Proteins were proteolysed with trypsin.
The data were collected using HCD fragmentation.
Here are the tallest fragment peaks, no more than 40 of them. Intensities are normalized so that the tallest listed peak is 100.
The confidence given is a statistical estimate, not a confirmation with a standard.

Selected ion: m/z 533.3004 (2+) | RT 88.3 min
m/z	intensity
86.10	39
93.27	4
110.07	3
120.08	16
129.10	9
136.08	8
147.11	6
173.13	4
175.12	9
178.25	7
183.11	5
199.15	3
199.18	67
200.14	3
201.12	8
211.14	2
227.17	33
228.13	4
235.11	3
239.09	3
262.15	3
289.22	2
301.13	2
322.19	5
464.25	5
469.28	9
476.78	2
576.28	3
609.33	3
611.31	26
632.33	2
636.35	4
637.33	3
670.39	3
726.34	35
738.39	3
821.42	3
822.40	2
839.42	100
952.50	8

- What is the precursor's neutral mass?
  1064.586 Da, from (m/z − 1.00728) × 2.

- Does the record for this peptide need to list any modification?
  No, none to report.

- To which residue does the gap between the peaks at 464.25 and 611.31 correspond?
  The residue matching the gap of 147.06 is phenylalanine (F), residue mass 147.07.

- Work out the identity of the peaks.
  {"y1 +R": 175.12, "y2 +S": 262.15, "y4 +TT": 464.25, "y5 +F": 611.31, "y6 +D": 726.34, "y7 +L": 839.42, "y8 +I": 952.50, "b2 +II": 227.17, "y7-18": 821.42, "y7-17": 822.40, "a2": 199.18, "imm L/I": 86.10, "imm F": 120.08}

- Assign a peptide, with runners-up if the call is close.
  1) IILDFTTSR - secure